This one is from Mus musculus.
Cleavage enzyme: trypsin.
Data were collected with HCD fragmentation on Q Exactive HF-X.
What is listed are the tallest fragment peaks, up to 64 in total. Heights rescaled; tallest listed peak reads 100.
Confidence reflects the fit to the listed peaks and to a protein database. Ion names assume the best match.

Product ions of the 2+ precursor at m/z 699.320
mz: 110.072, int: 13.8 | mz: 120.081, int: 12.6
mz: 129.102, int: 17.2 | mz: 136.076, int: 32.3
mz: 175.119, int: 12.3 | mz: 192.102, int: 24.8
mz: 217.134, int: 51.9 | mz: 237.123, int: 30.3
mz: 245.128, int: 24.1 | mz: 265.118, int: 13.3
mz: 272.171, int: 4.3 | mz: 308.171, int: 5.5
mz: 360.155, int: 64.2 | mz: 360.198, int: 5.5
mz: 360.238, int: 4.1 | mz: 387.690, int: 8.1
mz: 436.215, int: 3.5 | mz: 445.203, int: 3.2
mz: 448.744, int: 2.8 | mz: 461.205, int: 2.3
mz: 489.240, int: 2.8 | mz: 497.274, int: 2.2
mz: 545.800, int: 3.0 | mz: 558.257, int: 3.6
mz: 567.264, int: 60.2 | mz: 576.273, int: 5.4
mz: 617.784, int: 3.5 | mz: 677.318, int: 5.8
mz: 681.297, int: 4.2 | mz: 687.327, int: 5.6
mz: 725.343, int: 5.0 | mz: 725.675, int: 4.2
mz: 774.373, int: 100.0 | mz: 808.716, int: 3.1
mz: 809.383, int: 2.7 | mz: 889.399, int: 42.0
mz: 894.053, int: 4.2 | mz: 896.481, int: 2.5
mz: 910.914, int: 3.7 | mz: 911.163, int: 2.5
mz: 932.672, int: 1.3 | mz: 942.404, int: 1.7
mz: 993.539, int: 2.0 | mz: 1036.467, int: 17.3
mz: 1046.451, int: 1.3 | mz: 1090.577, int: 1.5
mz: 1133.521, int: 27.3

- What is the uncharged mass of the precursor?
  It comes to 1396.625 Da, via (m/z − 1.00728) × 2.

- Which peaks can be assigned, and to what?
  imm. F (120.081), imm. Y (136.076), y1 (175.119), int PF-CO (217.134), a2 (237.123), int PF (245.128), b2 (265.118), int PFD (360.155), y3 (360.198), y7++ (387.690), y8++ (445.203), int TPFD (461.205), y4 (489.240), y5-H2O (558.257), y10++ (567.264), y5 (576.273), y11++ (617.784), y6 (677.318), y7 (774.373), y8 (889.399), y9 (1036.467), y10 (1133.521)

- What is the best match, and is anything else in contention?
  - YTPFDPTSEGQR	high, 99%